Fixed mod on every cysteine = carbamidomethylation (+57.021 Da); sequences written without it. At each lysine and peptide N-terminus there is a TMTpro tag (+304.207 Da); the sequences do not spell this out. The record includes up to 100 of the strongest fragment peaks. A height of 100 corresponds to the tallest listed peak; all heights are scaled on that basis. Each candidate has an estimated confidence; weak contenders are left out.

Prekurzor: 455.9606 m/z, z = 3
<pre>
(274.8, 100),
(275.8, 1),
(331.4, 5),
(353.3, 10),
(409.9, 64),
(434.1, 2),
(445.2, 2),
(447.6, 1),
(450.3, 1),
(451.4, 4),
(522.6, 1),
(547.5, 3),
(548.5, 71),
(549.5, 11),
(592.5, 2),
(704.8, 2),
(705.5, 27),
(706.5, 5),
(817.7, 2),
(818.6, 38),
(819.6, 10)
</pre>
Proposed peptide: ATDILPK, 98%
Elemental formula: C50[13C]14H110N10[15N]4O17; Precursor error: +5.5 ppm; Matched intensity: 96%; Cleavages seen: 4 of 6; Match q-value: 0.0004; Source protein: Heat shock protein 75 kDa, mitochondrial (TRAP1, Q12931); Protein positions: 376-382; Taxon: Homo sapiens; Order not fixed by the main ion series: A1-D3
Labelled peaks: 274.8 (y2++), 548.5 (y2+), 409.9 (b5++), 818.6 (b5+), 705.5 (b4+), 549.5 (y2+ M+1), 819.6 (b5+ M+1), 353.3 (b4++), 706.5 (b4+ M+1), 331.4 (y3++), 451.4 (y1+), 592.5 (b3+)

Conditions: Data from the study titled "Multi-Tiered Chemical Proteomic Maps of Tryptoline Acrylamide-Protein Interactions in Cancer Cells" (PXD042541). The sample was taken from Homo sapiens. The sample: strain: Ramos; material: cells. Cleaved with trypsin. Precursors were fragmented using CID. Fragment m/z values are accurate only to about 0.5.